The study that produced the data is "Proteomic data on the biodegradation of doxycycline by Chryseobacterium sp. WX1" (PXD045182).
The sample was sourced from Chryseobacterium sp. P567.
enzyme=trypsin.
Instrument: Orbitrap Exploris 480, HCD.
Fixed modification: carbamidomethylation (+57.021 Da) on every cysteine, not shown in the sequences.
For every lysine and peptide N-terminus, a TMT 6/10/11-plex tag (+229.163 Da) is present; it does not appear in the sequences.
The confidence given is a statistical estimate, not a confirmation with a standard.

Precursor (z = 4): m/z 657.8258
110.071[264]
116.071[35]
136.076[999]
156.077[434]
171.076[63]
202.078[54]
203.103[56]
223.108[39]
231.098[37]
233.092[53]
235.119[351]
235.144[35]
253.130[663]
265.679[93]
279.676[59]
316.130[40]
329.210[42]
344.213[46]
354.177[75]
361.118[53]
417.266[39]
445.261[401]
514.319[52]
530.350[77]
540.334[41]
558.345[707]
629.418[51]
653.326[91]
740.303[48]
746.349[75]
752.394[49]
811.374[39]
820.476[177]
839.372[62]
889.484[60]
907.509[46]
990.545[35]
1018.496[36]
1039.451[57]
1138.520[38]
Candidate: NTIVYSTEGGMDIEHVAEVTPH
Chance of being right: 99%
Modified residues: only the fixed ones
Chemical formula: C111[13C]4H179N28[15N]O39S
Precursor mass error: +0.0 ppm
Share of listed intensity explained: 84%
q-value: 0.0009
Cleavage: one end was not made by the enzyme
Residues the ladder does not order: V4-Y5, T7-E8, G9-I13, E14-H15, A17-V19
Assigned peaks: 110.071: H immonium, 136.076: Y immonium, 156.077: y(1), 203.103: internal-TE-CO, 231.098: internal-TE, 235.119: y(2)-H2O, 253.130: y(2), 344.213: b(1), 354.177: y(3), 361.118: internal-GGMD, 417.266: a(2), 445.261: b(2), 530.350: a(3), 540.334: b(3)-H2O, 558.345: b(3), 653.326: y(6), 746.349: y(14)^2+, 752.394: y(7), 820.476: b(5), 907.509: b(6), 990.545: b(7)-H2O, 1018.496: y(9)